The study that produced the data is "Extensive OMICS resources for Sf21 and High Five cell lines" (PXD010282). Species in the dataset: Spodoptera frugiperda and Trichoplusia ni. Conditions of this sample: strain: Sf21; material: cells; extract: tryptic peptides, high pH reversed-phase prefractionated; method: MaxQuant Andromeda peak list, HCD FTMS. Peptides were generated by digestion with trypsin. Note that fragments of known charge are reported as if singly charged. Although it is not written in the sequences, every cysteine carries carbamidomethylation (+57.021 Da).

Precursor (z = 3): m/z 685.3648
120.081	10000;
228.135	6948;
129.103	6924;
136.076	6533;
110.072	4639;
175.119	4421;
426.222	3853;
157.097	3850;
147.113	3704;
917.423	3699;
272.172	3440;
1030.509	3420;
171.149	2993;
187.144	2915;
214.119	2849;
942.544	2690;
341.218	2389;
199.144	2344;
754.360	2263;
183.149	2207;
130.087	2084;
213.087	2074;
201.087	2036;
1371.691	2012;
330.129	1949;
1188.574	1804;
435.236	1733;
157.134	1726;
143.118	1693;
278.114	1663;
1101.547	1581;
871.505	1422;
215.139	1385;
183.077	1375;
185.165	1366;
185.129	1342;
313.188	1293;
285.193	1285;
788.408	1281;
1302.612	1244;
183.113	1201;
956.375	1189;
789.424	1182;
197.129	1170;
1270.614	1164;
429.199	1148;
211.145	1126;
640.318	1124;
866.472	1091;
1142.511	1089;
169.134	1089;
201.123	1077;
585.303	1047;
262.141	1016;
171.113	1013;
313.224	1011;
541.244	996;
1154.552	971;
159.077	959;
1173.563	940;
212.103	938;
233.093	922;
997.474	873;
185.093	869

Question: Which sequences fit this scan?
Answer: GVALVGGVVNSALYNVDGGHR
ID confidence: 99%

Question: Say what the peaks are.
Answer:
imm H: 110.072
a2: 129.103
imm Y: 136.076
b2: 157.097
y1: 175.119
int. VGG: 214.119
b3: 228.135
int. VVN: 313.188
a4: 313.224
b4: 341.218
y4: 426.222
y5: 541.244
y6: 640.318
y7: 754.360
y8: 917.423
y9: 1030.509
y10: 1101.547
y11: 1188.574
y12: 1302.612

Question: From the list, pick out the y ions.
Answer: y1, y4, y5, y6, y7, y8, y9, y10, y11 and y12.

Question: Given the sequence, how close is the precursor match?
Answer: The calculated m/z is 685.3641, so the error is +1.0 ppm.

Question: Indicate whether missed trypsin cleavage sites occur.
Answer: It has none.

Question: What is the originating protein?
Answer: Prohibitin (LOC118273084, A0A2H1WLF0, Spodoptera frugiperda), residues 15 to 35; it is shared, with other genes numbering 1.